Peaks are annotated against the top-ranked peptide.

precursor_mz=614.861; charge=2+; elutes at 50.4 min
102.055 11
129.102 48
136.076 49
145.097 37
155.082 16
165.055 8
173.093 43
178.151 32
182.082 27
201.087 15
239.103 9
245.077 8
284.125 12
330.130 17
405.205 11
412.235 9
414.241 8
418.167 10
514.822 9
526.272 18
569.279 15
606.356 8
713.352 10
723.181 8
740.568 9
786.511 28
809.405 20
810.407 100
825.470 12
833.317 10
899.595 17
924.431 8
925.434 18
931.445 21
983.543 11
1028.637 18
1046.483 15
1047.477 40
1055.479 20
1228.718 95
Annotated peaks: 786.511 y7+, 899.595 y8+ +I, 1028.637 y9+ +E, 514.822 y9++, 201.087 b2+ +AE, 330.130 b3+ +E, 983.543 b9+, 173.093 a2+, 1228.718 p+, 102.055 Imm-E
ID: AEEILEKGLKV, 0.90
Modified residues: none
Chemical formula: C55H97N13O18
Calculated monoisotopic mass: 1227.7075 Da
Share of listed intensity explained: 30%
Backbone bonds with an ion: 4 of 10
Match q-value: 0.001
Source protein: Large ribosomal subunit protein uL5 (RPL11, P62913)
Protein's organism: Homo sapiens
Observed mass: 1227.707 Da

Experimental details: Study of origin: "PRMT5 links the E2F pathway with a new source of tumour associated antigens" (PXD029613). Species sampled: Homo sapiens. Peptides analyzed as is, no protease digest. The measurements were made on Orbitrap Fusion Lumos.